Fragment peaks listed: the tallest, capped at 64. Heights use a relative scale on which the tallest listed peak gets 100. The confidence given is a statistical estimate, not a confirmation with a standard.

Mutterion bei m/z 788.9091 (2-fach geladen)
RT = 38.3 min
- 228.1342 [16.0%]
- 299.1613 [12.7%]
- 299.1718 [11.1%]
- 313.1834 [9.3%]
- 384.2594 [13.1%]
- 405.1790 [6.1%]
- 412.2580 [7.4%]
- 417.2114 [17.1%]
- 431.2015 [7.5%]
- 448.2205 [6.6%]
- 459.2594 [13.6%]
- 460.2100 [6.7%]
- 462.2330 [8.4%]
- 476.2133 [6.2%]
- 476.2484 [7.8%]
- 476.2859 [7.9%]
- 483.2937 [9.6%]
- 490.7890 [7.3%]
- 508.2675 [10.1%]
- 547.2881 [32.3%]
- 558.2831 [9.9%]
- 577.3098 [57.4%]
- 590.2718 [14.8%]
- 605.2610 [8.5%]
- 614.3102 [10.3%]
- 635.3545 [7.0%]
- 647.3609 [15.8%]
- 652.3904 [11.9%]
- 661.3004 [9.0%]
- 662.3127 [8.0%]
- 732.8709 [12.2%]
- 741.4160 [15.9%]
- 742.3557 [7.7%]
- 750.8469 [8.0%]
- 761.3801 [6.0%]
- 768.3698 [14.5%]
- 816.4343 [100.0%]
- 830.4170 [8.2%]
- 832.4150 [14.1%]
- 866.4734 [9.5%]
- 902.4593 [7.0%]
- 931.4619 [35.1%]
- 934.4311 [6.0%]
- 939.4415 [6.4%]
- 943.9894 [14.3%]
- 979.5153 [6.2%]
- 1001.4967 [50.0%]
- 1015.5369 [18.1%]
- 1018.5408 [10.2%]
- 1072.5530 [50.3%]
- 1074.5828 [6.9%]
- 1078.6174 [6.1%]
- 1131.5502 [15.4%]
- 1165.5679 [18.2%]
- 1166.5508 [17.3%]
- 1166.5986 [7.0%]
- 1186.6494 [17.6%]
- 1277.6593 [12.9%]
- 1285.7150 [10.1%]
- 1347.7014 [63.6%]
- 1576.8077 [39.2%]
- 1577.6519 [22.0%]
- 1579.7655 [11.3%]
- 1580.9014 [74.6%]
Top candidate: AVGALYADPAAPFTGR (fairly high, 90%)
Modifications: none | Molecular formula: C72H109N19O21 | Calculated monoisotopic mass: 1575.8045 Da | Matched intensity: 29% | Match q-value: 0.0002 | From protein: Pilus assembly ATPase CpaE (cpaE, A0A0H3CAK9) | Protein positions: 243-258 | Protein's organism: Caulobacter vibrioides
Marked peaks: [(577.3098, "y5"), (816.4343, "y8"), (931.4619, "y9"), (1165.5679, "y11"), (228.1342, "b3"), (299.1718, "b4"), (412.2580, "b5"), (761.3801, "b8"), (384.2594, "a5"), (1576.8077, "parent"), (417.2114, "internal APFT")]

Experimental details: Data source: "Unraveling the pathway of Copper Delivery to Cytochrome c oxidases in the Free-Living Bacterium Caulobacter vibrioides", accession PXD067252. Origin (species): Caulobacter vibrioides NA1000. Experimental condition: strain: NA1000; material: whole cells. Enzymatic digestion was performed using trypsin. Note that the instrument was timsTOF Pro.